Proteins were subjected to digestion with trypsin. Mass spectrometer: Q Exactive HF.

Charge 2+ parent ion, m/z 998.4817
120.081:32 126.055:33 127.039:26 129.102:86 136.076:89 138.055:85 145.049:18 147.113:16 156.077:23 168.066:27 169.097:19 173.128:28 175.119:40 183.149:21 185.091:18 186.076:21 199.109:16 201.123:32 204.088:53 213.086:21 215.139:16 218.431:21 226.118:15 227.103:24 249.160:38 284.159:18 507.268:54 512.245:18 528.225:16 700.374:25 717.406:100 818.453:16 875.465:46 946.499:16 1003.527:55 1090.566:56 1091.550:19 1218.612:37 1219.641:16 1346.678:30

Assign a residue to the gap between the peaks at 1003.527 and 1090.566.
It works out to 87.039, which fits serine (S) (residue mass 87.032).

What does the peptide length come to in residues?
Residue count: 20.

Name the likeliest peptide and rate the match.
LYGSNDGAQSGAGTPIGFQR
Probability: 0.99

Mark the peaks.
y_1 175.119; y_4 507.268; y_6 717.406; y_7 818.453; y_8 875.465; y_9 946.499; y_10 1003.527; y_11 1090.566; y_12 1218.612; y_14 1346.678; y_6-NH3 700.374; a_2 249.160; int TP 199.109; immonium F 120.081; immonium Y 136.076

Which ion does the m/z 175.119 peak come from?
m/z 175.119 is y_1: the last residue (R), charge 1+.